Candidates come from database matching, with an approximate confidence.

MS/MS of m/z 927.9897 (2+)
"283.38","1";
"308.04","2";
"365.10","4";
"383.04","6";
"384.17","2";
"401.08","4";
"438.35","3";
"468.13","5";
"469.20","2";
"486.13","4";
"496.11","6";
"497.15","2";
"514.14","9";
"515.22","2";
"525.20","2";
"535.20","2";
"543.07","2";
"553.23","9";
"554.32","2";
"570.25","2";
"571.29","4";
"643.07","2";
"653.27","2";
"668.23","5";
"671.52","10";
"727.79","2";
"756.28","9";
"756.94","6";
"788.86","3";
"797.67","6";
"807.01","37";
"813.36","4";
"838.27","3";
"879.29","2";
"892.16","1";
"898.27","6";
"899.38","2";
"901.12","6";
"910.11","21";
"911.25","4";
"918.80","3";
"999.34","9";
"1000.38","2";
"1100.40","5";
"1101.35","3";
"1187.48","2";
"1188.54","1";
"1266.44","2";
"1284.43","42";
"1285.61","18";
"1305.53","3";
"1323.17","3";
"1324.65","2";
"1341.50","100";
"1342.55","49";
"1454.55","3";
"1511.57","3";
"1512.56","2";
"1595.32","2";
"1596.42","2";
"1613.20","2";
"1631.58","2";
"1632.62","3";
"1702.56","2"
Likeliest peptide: EITGIGPSTTTETETIAK(+6.02), high, 99%
Modifications: a heavy SILAC label on K18 | Monoisotopic mass: 1853.9565 Da | Error: +4.5 ppm | Matched intensity: 76% | Protein: Vacuolar protein sorting-associated protein 26A (Vps26a, P40336) | Position in protein: 215-232 | Protein's organism: Mus musculus | Order not shown by the fragments: E1-I2, P7-S8, T11-I16
Peak labels:
m/z 898.27: y(8)
m/z 999.34: y(9)
m/z 1100.40: y(10)
m/z 1284.43: y(12)
m/z 1341.50: y(13)
m/z 671.52: y(13)(2+)
m/z 1454.55: y(14)
m/z 727.79: y(14)(2+)
m/z 1511.57: y(15)
m/z 756.28: y(15)(2+)
m/z 807.01: y(16)(2+)
m/z 401.08: b(4)
m/z 514.14: b(5)
m/z 571.29: b(6)
m/z 1631.58: b(16)
m/z 1702.56: b(17)
m/z 1266.44: y(12)-H2O
m/z 383.04: b(4)-H2O
m/z 496.11: b(5)-H2O
m/z 553.23: b(6)-H2O
m/z 838.27: b(9)-H2O
m/z 486.13: a(5)
m/z 918.80: precursor-H2O(2+)
m/z 515.22: b(5) 13C
m/z 554.32: b(6)-H2O 13C
m/z 899.38: y(8) 13C
m/z 1000.38: y(9) 13C
m/z 1101.35: y(10) 13C
m/z 1285.61: y(12) 13C
m/z 1342.55: y(13) 13C
m/z 1512.56: y(15) 13C

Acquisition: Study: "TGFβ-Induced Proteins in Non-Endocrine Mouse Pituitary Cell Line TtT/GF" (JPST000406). Sample source (organism): Mus musculus. Sample details: strain: TtT/GF; material: cultured cells; silac mix: vehicle (light) and SB431542 TGFβ receptor I inhibitor (heavy); fraction: fraction 2. Proteolysis was carried out with trypsin. Spectrometer: LTQ Orbitrap. Expect fragment mass errors of up to 0.5 m/z.